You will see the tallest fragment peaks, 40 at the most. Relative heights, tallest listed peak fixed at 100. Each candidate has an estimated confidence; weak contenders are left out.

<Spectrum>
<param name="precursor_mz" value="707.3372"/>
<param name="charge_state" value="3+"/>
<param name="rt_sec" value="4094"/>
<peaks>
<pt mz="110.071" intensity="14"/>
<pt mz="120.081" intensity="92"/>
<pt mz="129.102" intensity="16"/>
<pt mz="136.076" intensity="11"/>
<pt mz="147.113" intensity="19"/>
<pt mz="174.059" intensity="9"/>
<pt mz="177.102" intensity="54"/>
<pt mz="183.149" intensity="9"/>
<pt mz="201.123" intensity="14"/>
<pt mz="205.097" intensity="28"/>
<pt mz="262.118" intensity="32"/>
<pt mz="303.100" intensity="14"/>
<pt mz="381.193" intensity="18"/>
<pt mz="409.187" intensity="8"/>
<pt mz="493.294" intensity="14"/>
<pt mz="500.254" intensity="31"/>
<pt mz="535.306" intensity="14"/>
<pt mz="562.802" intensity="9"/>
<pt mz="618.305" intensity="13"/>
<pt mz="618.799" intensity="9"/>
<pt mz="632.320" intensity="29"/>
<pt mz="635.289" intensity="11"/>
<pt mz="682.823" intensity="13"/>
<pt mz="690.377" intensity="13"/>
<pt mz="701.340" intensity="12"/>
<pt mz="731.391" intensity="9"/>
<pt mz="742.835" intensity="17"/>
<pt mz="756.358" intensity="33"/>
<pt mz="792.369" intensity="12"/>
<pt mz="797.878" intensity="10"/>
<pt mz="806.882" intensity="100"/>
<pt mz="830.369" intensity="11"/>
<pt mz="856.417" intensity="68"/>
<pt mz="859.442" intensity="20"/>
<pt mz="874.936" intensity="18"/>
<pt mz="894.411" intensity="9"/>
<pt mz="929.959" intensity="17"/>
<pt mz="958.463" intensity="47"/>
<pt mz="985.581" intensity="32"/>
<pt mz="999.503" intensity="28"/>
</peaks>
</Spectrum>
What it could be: {"GFGFVTFETSSDADRAREK": 0.90}
Precursor mass error: -3.4 ppm; Bonds covered: 7 of 18; From protein: RNA binding protein fox-1 homolog 3 (Rbfox3, Q8BIF2)
Assigned peaks: 120.081 [Imm-F]; 129.102 [y1-H2O]; 147.113 [y1]; 177.102 [a2]; 201.123 [VT internal]; 205.097 [b2]; 262.118 [b3]; 381.193 [a4]; 409.187 [b4]; 618.305 [y11++]; 682.823 [y12++]; 701.340 [precursor-H2O+++]; 797.878 [y14-H2O++]; 806.882 [y14++]; 856.417 [y15++]; 929.959 [y16++]; 958.463 [y17++]

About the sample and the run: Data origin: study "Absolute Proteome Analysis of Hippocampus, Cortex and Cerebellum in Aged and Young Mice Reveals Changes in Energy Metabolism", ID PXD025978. Derived from Mus musculus. The protein sample was treated with trypsin for digestion. These are HCD spectra acquired on Q Exactive HF.